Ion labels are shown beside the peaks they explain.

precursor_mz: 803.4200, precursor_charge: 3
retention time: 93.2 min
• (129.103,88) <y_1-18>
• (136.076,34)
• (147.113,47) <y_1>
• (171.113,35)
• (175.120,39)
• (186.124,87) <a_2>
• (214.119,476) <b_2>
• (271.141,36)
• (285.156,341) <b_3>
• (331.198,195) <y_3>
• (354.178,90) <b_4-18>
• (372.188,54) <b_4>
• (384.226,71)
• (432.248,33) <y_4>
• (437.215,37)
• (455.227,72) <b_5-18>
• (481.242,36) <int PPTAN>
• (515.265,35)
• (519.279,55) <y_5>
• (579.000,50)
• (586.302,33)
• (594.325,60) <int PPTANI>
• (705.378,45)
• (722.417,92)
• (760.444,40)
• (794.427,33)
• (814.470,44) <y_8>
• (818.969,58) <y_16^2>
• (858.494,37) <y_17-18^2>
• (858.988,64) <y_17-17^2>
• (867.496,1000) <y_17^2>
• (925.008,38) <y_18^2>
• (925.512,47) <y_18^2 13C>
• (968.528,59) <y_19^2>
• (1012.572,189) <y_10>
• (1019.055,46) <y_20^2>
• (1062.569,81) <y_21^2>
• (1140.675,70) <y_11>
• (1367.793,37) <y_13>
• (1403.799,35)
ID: (+43.01)-GIASTSDPPTANIKPTPVVSTPSK [90%]
Molecular formula: C104H174N28O37
Mass error: -8.8 ppm
Bonds covered: 15 of 23
Source protein: Nucleoprotein TPR (TPR, P12270)
Order not shown by the fragments: G1-I2, P9-A11, N12-I13, P15-T16, P17-V19, P22-S23

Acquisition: Organism(s): Homo sapiens. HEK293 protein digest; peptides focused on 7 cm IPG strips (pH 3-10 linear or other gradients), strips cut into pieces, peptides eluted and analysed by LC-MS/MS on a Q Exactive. Sample details: run type: fraction series; strain: HEK293; material: cells; dose: 250 µg peptide; fraction: 05. Digestion was done with trypsin. How were the ions fragmented? By HCD.